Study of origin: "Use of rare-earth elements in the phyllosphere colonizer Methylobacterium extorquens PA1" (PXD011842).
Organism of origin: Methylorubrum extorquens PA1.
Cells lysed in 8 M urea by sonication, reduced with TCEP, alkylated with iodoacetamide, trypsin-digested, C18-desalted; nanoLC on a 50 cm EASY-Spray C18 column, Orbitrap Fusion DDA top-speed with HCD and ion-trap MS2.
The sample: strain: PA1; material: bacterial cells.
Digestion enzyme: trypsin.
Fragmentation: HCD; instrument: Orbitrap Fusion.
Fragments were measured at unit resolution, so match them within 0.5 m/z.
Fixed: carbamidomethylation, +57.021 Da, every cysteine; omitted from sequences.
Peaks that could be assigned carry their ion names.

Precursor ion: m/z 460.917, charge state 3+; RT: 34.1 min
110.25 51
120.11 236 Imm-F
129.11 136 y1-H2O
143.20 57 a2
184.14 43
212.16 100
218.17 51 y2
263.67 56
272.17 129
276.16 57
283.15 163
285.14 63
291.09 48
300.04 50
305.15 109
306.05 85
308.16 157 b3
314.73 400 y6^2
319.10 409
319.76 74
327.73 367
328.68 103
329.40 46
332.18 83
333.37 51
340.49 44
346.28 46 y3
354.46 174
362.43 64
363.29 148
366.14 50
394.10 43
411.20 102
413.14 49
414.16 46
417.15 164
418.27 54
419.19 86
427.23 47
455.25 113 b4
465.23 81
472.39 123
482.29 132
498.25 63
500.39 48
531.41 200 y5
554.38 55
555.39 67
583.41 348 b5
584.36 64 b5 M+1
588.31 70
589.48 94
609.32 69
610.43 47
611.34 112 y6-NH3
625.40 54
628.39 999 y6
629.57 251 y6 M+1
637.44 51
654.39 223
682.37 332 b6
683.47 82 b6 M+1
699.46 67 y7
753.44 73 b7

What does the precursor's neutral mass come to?
A neutral mass of 1379.729 Da follows from (m/z − 1.00728) × 3.

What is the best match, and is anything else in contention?
GLHFQVAPNAQAK
Chance of being right: 99%

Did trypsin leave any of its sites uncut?
No missed cleavages.